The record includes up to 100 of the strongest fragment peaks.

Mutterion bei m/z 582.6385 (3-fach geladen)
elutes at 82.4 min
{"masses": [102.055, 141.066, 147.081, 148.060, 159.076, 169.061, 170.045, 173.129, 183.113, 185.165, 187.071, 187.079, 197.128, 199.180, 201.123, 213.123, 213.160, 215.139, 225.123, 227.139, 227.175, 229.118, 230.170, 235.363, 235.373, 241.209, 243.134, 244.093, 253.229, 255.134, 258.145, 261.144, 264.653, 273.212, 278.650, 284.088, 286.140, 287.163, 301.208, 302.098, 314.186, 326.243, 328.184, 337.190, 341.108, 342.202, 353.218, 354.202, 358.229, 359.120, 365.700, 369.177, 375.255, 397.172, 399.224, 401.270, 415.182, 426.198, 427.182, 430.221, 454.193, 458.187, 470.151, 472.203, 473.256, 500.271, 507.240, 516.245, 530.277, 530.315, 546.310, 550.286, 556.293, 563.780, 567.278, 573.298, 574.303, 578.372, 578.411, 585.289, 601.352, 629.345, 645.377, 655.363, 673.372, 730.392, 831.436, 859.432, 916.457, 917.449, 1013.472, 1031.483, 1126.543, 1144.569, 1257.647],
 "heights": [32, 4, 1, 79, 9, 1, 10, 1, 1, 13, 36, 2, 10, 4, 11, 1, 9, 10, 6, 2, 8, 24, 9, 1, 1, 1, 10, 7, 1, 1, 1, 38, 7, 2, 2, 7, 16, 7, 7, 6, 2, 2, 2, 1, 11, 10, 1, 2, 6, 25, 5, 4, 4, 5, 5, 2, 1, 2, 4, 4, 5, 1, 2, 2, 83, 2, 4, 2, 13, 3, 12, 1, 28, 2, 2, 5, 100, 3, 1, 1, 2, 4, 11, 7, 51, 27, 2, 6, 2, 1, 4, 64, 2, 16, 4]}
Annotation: y1 +E 148.060; y2 +L 261.144; b1 +[TMT6plex]-A 301.208; b2 +G 358.229; b3 +D 473.256; b4 +T 574.303; b5 +V 673.372; b6 +G 730.392; b7 +E 859.432; b8 +G 916.457; b9 +D 1031.483; b10 +L 1144.569; b11 +L 1257.647; y2-H2O 243.134; b4-H2O 556.293; b5-H2O 655.363; b9-H2O 1013.472; a1 273.212; a4 546.310; a5 645.377; a7 831.436; GE-CO internal 159.076; GE-H2O internal 169.061; TV-CO internal 173.129; TV-H2O internal 183.113; LV-CO internal 185.165; GE internal 187.071; LL-CO internal 199.180; TV internal 201.123; LV internal 213.160; LL internal 227.175; DL internal 229.118; GEG internal 244.093; TVG internal 258.145; EGD-H2O internal 284.088; VGE internal 286.140; EGD internal 302.098; LLV internal 326.243; DLL internal 342.202; GEGD internal 359.120; GDLL internal 399.224; EGDL internal 415.182; immonium E 102.055; tag ion 230.170
First choice: [TMT6plex]-AGDTVGEGDLLVELE - 0.99
Mods: a TMT 6/10/11-plex tag on the N-terminus
Formula: C72[13C]4H125N16[15N]O29
Calculated mass: 1744.8934 Da
Matched intensity: 82%
Bond coverage: 13 of 14
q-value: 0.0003
Source protein: Propionyl-CoA carboxylase alpha chain, mitochondrial (Pcca, Q91ZA3)
Protein positions: 710-724
Residues whose order the peaks leave open: V12-E13

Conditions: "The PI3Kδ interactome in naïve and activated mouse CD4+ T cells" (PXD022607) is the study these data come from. The sample analysed here came from Mus musculus. Conditions of this sample: material: CD4+ T cell blasts; extract: streptavidin affinity purification; mixed: p110δ-AviTag vs control pull-down, unstimulated vs TCR-stimulated. Proteins were proteolysed with trypsin. Instrument: Q Exactive Plus (fragmentation by HCD).